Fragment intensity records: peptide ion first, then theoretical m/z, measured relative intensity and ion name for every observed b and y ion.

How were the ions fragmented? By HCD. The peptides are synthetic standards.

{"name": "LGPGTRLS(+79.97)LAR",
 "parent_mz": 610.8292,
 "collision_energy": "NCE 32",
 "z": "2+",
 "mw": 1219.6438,
 "mz": [171.113, 175.119, 246.156, 359.240, 525.776, 554.287, 582.336, 695.420, 1046.539],
 "height": [8, 100, 18, 33, 39, 20, 19, 11, 8],
 "ann": ["b(2)", "y(1)", "y(2)", "y(3)", "y(9)++", "y(10)++", "b(6)", "b(7)", "b(10)"]}

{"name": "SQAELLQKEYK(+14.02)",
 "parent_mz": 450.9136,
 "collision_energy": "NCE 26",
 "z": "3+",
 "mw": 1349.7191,
 "mz": [161.128, 216.098, 287.135, 324.192, 411.740, 453.234, 468.282, 532.803, 568.322, 581.329, 632.351, 709.388, 822.472, 935.556],
 "height": [2, 19, 2, 17, 5, 3, 15, 11, 100, 6, 3, 9, 8, 5],
 "ann": ["y(1)", "b(2)", "b(3)", "y(2)", "y(6)++", "y(3)", "y(7)++", "y(8)++", "y(9)++", "y(4)", "y(10)++", "y(5)", "y(6)", "y(7)"]}

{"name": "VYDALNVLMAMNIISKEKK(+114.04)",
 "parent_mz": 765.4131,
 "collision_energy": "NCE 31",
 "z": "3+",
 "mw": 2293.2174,
 "mz": [261.156, 263.139, 378.166, 389.251, 449.203, 602.840, 638.358, 703.878, 760.420, 775.398, 809.955, 846.504, 866.976, 923.518, 959.037, 1016.550, 1017.542, 1073.631, 1098.082, 1275.709, 1406.749],
 "height": [13, 21, 28, 9, 12, 6, 11, 17, 49, 7, 17, 13, 46, 41, 18, 100, 14, 11, 38, 9, 5],
 "ann": ["y(1)", "b(2)", "b(3)", "y(2)", "b(4)", "y(9)++", "y(10)++", "y(11)++", "y(12)++", "b(7)", "y(13)++", "y(6)", "y(14)++", "y(15)++", "y(16)++", "y(17)++", "b(18)++", "y(8)", "y(18)++", "y(10)", "y(11)"]}

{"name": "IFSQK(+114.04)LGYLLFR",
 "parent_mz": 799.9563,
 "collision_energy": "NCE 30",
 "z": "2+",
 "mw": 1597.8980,
 "mz": [175.119, 261.160, 322.187, 435.271, 548.355, 562.335, 669.880, 711.419, 718.388, 743.414, 768.440, 831.472, 881.524, 1123.662, 1251.721, 1338.753],
 "height": [14, 27, 20, 19, 24, 14, 40, 17, 17, 21, 100, 11, 77, 47, 9, 50],
 "ann": ["y(1)", "b(2)", "y(2)", "y(3)", "y(4)", "y(8)++", "y(10)++", "y(5)", "b(5)", "y(11)++", "y(6)", "b(6)", "y(7)", "y(8)", "y(9)", "y(10)"]}

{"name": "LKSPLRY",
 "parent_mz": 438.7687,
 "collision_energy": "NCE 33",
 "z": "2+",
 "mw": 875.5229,
 "mz": [182.081, 242.186, 274.663, 329.218, 338.182, 348.232, 382.227, 451.266, 548.319, 635.351, 763.446],
 "height": [4, 9, 3, 4, 2, 1, 6, 2, 37, 100, 10],
 "ann": ["y(1)", "b(2)", "y(4)++", "b(3)", "y(2)", "b(6)++", "y(6)++", "y(3)", "y(4)", "y(5)", "y(6)"]}

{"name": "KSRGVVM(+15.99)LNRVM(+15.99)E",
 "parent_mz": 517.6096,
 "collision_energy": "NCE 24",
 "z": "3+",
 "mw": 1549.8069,
 "mz": [148.060, 295.096, 314.200, 387.718, 389.200, 394.164, 444.260, 462.717, 501.282, 528.325, 550.265, 579.332, 627.394, 628.866, 664.308, 702.384, 711.863, 777.392, 924.428],
 "height": [59, 39, 34, 86, 17, 14, 44, 27, 10, 15, 18, 33, 25, 57, 79, 61, 100, 82, 20],
 "ann": ["y(1)", "y(2)", "b(6)++", "b(7)++", "y(6)++", "y(3)", "b(8)++", "y(7)++", "b(9)++", "b(5)", "y(4)", "b(10)++", "b(6)", "b(11)++", "y(5)", "b(12)++", "y(12)++", "y(6)", "y(7)"]}

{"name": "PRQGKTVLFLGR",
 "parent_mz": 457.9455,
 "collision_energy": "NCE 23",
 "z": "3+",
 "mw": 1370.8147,
 "mz": [175.119, 232.140, 246.650, 254.161, 284.172, 303.192, 334.696, 345.224, 352.726, 384.230, 403.250, 439.241, 440.772, 492.293, 514.306, 559.838, 567.336, 570.848, 605.377, 668.384, 704.445, 767.452, 805.493],
 "height": [3, 11, 2, 6, 27, 7, 32, 30, 3, 79, 4, 4, 71, 100, 17, 1, 42, 6, 85, 6, 15, 4, 9],
 "ann": ["y(1)", "y(2)", "y(4)++", "b(2)", "b(5)++", "y(5)++", "b(6)++", "y(3)", "y(6)++", "b(7)++", "y(7)++", "b(4)", "b(8)++", "y(4)", "b(9)++", "y(10)++", "b(5)", "b(10)++", "y(5)", "b(6)", "y(6)", "b(7)", "y(7)"]}

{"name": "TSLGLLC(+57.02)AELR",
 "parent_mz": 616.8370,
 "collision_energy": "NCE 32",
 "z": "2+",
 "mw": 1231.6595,
 "mz": [175.119, 189.087, 288.203, 302.171, 324.660, 359.193, 381.202, 417.246, 437.744, 472.277, 488.283, 522.797, 585.361, 648.313, 761.397, 874.482, 931.503, 1044.587, 1131.619],
 "height": [11, 26, 19, 3, 1, 14, 4, 6, 2, 5, 17, 3, 1, 74, 88, 25, 100, 22, 3],
 "ann": ["y(1)", "b(2)", "y(2)", "b(3)", "y(5)++", "b(4)", "y(6)++", "y(3)", "y(7)++", "b(5)", "y(4)", "y(9)++", "b(6)", "y(5)", "y(6)", "y(7)", "y(8)", "y(9)", "y(10)"]}

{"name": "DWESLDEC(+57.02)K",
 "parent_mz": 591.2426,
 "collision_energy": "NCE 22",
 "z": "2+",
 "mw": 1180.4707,
 "mz": [147.113, 302.114, 307.143, 431.156, 436.186, 440.689, 518.188, 533.729, 551.213, 631.272, 664.297, 746.299, 751.329, 875.342, 880.372, 1035.372],
 "height": [3, 73, 7, 22, 6, 1, 7, 5, 23, 2, 15, 2, 73, 2, 100, 1],
 "ann": ["y(1)", "b(2)", "y(2)", "b(3)", "y(3)", "y(7)++", "b(4)", "y(8)++", "y(4)", "b(5)", "y(5)", "b(6)", "y(6)", "b(7)", "y(7)", "b(8)"]}

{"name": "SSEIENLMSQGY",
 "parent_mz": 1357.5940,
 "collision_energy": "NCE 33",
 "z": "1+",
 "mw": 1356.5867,
 "mz": [175.071, 304.114, 367.161, 417.198, 454.193, 546.241, 585.234, 660.284, 698.318, 773.368, 904.408],
 "height": [6, 60, 8, 40, 9, 30, 7, 34, 9, 100, 11],
 "ann": ["b(2)", "b(3)", "y(3)", "b(4)", "y(4)", "b(5)", "y(5)", "b(6)", "y(6)", "b(7)", "b(8)"]}